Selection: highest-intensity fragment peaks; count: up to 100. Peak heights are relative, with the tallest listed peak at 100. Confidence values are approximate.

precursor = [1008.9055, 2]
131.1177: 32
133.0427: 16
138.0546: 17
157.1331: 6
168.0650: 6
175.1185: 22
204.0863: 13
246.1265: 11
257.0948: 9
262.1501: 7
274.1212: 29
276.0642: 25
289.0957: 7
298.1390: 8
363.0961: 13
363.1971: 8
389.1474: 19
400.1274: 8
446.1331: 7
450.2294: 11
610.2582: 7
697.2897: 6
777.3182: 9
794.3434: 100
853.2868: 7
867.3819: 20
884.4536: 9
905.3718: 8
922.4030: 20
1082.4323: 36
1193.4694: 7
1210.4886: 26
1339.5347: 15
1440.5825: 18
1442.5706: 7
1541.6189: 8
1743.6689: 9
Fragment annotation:
* 175.12 = y1 +R
* 262.15 = y2 +S
* 363.20 = y3 +T
* 450.23 = y4 +S
* 610.26 = y5 +C(+57.02)
* 697.29 = y6 +S
* 794.34 = y7 +P
* 922.40 = y8 +Q
* 1082.43 = y9 +C(+57.02)
* 1210.49 = y10 +Q
* 1339.53 = y11 +E
* 1440.58 = y12 +T
* 1541.62 = y13 +T
* 274.12 = b2 +LC(+57.02)
* 389.15 = b3 +D
* 777.32 = y7-NH3
* 905.37 = y8-NH3
* 1193.47 = y10-NH3
* 246.13 = a2
* 276.06 = C(+57.02)D internal
* 289.10 = QC(+57.02) internal
* 363.10 = C(+57.02)DS internal
* 133.04 = C(cam) immonium
Match: LC(+57.02)DSTTEQC(+57.02)QPSC(+57.02)STSR
How sure: confident, 99%
Modified residues: carbamidomethylation on C2, carbamidomethylation on C9 and carbamidomethylation on C13
Theoretical neutral mass: 2015.7983 Da
Precursor error: -0.9 ppm
Bonds covered: 15 of 16
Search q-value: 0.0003
Specificity: one end was not made by the enzyme
Order not shown by the fragments: L1-C2

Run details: The specimen is from Rattus norvegicus. Conditions of this sample: method: nanoLC-MS/MS, data-dependent acquisition, label-free. The protease here was trypsin.